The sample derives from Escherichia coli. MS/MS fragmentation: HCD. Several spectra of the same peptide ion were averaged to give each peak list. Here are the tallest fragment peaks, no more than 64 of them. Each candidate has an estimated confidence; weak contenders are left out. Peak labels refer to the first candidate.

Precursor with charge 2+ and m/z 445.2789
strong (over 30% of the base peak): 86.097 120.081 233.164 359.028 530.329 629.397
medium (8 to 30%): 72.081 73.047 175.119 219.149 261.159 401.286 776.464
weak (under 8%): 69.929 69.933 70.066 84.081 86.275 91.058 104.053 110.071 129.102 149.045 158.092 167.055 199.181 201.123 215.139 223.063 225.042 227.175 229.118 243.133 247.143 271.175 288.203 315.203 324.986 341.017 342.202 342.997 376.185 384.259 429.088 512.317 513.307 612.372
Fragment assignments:
- 72.08: V immonium
- 86.10: L/I immonium
- 120.08: F immonium
- 158.09: y1-NH3
- 175.12: y1
- 199.18: internal IL-CO
- 201.12: internal VE-CO
- 215.14: internal EI-CO
- 219.15: internal FV-CO
- 227.18: internal IL
- 229.12: internal VE
- 233.16: a2
- 243.13: internal EI
- 247.14: internal FV
- 261.16: b2
- 271.18: y2-NH3
- 288.20: y2
- 315.20: y5(2+)
- 342.20: internal VEI
- 376.19: internal FVE
- 384.26: y3-NH3
- 401.29: y3
- 512.32: y4-H2O
- 513.31: y4-NH3
- 530.33: y4
- 612.37: y5-NH3
- 629.40: y5
- 776.46: y6
Proposed peptide: LFVEILR
Match confidence: confident
Not ruled out: none close
PTMs: none | Chemical formula: C43H72N10O10 | Share of listed intensity explained: 84% | Bond coverage: 6 of 6 | Source protein: Lysine-sensitive aspartokinase 3 (lysC, P08660) | Residues: 125-131